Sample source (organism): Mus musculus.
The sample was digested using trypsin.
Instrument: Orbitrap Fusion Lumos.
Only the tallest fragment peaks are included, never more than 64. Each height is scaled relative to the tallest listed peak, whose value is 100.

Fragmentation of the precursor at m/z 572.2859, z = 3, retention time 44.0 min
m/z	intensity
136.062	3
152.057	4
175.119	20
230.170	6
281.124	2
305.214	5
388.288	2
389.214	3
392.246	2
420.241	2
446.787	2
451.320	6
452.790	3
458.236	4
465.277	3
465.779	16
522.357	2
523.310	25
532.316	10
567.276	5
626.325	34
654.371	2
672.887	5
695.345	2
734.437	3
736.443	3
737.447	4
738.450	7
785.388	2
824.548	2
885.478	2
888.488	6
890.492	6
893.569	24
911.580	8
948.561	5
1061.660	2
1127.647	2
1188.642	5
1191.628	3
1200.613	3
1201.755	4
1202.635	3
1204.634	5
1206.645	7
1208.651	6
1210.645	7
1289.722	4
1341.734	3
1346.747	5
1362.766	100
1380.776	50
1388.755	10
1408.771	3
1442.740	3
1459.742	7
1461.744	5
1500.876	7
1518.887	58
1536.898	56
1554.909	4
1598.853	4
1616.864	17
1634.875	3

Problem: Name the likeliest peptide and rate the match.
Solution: (+304.21)-SK(+304.21)S(+79.97)PAS(+79.97)VDR
Assignment confidence: very strong
Lower-ranked matches: none found

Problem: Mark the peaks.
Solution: 175.119 = y1, 305.214 = intact tag, 389.214 = y3, 392.246 = b1, 458.236 = y4-H3PO4, 626.325 = y6-H3PO4, 824.548 = b2, 893.569 = b3-H3PO4, 1061.660 = b5-H3PO4, 1442.740 = b8-H3PO4

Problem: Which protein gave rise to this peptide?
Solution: Serine/arginine-rich splicing factor 5 (Srsf5, O35326), residues 245 to 253.

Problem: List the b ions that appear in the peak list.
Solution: b1 and b2.